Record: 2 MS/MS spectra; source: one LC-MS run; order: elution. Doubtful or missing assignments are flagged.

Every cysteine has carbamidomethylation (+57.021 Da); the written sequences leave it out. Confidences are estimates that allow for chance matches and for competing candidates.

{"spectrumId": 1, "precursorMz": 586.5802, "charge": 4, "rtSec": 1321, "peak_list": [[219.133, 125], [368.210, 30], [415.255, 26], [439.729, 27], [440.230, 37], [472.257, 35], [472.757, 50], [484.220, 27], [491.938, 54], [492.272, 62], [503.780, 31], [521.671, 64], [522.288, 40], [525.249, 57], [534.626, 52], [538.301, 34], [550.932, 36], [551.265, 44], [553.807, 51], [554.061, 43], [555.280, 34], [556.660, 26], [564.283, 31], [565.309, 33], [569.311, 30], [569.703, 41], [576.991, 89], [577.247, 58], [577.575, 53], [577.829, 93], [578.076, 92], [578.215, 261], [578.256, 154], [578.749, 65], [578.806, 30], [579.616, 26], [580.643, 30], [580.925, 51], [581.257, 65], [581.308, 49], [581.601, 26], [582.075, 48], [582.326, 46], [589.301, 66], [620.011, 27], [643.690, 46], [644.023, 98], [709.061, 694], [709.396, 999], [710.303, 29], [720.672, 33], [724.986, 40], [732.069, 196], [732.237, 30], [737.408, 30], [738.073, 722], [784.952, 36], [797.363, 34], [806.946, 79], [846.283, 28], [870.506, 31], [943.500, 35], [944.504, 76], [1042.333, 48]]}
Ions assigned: 219.13 is y2 | 415.26 is y4 | 870.51 is y8 | 737.41 is b6 | 491.94 is b12+++ | 534.63 is b13+++ | 620.01 is b15+++ | 643.69 is b16+++ | 709.06 is b18+++ | 738.07 is b19+++ | 582.08 is precursor-H2O++++ | 582.33 is precursor-NH3++++ | 581.31 is int(PQQVQ) | 492.27 is b12+++ isotope | 644.02 is b16+++ isotope | 709.40 is b18+++ isotope
Best candidate: VQQPRQRPQQVQQQKAPVSL (prob. 50%) or something else (prob. 50%)

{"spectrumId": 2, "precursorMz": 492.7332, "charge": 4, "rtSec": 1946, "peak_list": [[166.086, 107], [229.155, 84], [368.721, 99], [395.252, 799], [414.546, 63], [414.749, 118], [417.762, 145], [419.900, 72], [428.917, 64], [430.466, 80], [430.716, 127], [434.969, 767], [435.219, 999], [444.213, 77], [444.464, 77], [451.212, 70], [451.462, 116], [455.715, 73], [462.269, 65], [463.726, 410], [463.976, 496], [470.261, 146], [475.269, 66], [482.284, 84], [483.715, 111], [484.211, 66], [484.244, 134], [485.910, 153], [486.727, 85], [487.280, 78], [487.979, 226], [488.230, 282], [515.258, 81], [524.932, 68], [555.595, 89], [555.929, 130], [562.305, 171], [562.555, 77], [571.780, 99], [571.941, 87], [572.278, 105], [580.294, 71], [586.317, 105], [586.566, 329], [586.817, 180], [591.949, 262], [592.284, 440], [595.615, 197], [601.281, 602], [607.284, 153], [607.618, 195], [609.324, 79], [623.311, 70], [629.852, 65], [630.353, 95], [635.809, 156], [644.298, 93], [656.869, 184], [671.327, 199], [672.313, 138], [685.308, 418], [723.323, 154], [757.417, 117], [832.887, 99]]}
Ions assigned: 166.09 is y1 | 434.97 is y16++++ | 463.73 is y17++++ | 486.73 is b9++ | 571.78 is b11++ | 635.81 is b12++ | 671.33 is b13++ | 832.89 is b16++ | 555.60 is b16+++ | 601.28 is b17+++ | 487.98 is precursor-H2O++++ | 488.23 is precursor-NH3++++ | 435.22 is y16++++ isotope | 463.98 is y17++++ isotope | 555.93 is b16+++ isotope | 572.28 is b11++ isotope
Best candidate: DDGRGSRLDGLQAHADHF picked at isotope +1 (prob. 80%) or something else (prob. 20%)

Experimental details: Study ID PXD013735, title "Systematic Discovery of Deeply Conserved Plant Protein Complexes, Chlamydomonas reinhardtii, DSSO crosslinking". Organism(s): Chlamydomonas reinhardtii. Experimental condition: run type: fraction series; strain: UTEX 90; material: whole-cell native extract; treatment: DSSO crosslinking (0.5 mM, 1 hour); extract: size exclusion chromatography fraction of native extract; fraction: SEC fraction 10. Proteins were proteolysed with chymotrypsin. MS/MS on Orbitrap Fusion Lumos, fragmentation by CID.